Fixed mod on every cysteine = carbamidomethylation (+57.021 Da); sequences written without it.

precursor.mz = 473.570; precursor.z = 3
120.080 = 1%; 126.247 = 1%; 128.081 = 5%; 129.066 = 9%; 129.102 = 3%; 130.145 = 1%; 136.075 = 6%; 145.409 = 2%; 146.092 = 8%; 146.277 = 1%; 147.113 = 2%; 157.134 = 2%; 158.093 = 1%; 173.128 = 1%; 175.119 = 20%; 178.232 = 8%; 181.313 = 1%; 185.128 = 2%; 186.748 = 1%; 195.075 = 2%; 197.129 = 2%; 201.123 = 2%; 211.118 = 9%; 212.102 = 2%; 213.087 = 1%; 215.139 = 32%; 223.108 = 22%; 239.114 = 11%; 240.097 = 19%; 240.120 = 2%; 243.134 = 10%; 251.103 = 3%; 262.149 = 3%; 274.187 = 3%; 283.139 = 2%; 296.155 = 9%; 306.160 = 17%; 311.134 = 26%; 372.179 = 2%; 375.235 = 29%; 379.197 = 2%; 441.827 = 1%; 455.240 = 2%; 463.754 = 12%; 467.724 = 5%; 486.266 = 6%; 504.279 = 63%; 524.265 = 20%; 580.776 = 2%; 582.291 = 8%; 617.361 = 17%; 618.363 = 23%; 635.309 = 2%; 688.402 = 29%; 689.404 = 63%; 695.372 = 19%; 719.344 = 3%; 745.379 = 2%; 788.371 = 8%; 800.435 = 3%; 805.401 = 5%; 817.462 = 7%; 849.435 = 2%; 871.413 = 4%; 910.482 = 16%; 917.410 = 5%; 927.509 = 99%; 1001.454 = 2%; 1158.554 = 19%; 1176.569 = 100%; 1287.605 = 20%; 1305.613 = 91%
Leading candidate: LEELEVDREMR
Estimated probability: 0.99
Share of listed intensity explained: 38%; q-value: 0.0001; Observed mass: 1417.688 Da; Residues whose order the peaks leave open: V6-D7, R8-E9
Fragment assignments: [(158.093, "y1-NH3"), (175.119, "y1"), (215.139, "a2"), (243.134, "b2"), (296.155, "y4²⁺"), (306.160, "y2"), (372.179, "b3"), (467.724, "y7²⁺"), (524.265, "y8²⁺"), (788.371, "y6-NH3"), (805.401, "y6"), (917.410, "y7-NH3"), (1158.554, "y9-H2O"), (1176.569, "y9"), (1287.605, "y10-H2O"), (1305.613, "y10")]

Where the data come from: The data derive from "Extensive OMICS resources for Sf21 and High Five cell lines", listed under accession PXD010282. Species listed for the study: Spodoptera frugiperda and Trichoplusia ni. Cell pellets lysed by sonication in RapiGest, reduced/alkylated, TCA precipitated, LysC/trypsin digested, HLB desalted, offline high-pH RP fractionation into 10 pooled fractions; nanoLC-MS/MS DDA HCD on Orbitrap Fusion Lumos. Peptides were produced with trypsin as the protease. Where isotope peaks gave a fragment's charge, it was converted to its singly charged m/z.